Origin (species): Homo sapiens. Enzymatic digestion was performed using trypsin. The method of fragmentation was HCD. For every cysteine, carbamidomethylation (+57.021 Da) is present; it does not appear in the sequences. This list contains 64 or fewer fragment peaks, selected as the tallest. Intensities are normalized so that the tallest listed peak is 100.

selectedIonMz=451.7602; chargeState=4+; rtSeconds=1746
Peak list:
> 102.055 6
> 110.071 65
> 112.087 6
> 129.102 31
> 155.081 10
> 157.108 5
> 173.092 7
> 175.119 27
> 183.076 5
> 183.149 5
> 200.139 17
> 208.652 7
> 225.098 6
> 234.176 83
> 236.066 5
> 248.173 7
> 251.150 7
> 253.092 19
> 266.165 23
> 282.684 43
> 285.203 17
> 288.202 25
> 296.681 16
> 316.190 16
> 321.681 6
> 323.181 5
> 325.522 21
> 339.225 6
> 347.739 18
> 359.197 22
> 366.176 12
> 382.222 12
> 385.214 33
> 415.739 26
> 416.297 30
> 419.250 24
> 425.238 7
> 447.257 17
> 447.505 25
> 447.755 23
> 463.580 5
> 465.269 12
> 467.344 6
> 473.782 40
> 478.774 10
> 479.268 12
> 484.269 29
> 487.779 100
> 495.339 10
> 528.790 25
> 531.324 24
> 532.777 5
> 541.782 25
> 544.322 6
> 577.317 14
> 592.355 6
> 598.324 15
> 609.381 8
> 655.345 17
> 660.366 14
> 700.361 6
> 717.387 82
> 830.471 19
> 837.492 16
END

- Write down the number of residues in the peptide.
  It contains 15 residues.

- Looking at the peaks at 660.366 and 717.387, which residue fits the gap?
  With a residue mass of 57.021, glycine (G) matches the gap of 57.021.

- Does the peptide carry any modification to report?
  The answer is no.

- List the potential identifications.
  RKPLNIDHLGEDKLR
Reliability: confident

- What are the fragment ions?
  102.06 = Imm-E, 110.07 = Imm-H, 112.09 = Imm-R-NH3, 157.11 = y1-H2O, 175.12 = y1, 200.14 = y3-NH3++, 208.65 = y3++, 225.10 = internal DH-CO, 248.17 = b4++, 251.15 = internal HL, 253.09 = internal DH, 266.17 = y4++, 285.20 = b2, 288.20 = y2, 296.68 = b5-NH3++, 321.68 = y5-H2O++, 323.18 = y8+++, 325.52 = b8+++, 359.20 = y6++, 366.18 = internal IDH, 382.22 = b10+++, 415.74 = y7++, 416.30 = y3, 419.25 = b7++, 425.24 = b11+++, 447.26 = precursor-H2O++++, 447.51 = precursor-NH3++++, 447.76 = precursor-NH3++++ 13C, 463.58 = b12+++, 467.34 = a4, 478.77 = b8-H2O++, 479.27 = b8-NH3++, 484.27 = y8++, 487.78 = b8++, 495.34 = b4, 531.32 = y4, 532.78 = y9-H2O++, 541.78 = y9++, 544.32 = b9++, 592.36 = b5-NH3, 598.32 = y10++, 609.38 = b5, 655.35 = y11++, 660.37 = y5, 700.36 = y6-NH3, 717.39 = y6, 830.47 = y7, 837.49 = b7

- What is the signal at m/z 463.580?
  The ion observed at m/z 463.580 is b12+++. It represents the first 12 residues (RKPLNIDHLGED), charge 3+.

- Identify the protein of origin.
  Troponin T, fast skeletal muscle (TNNT3, P45378), residues 194 to 208.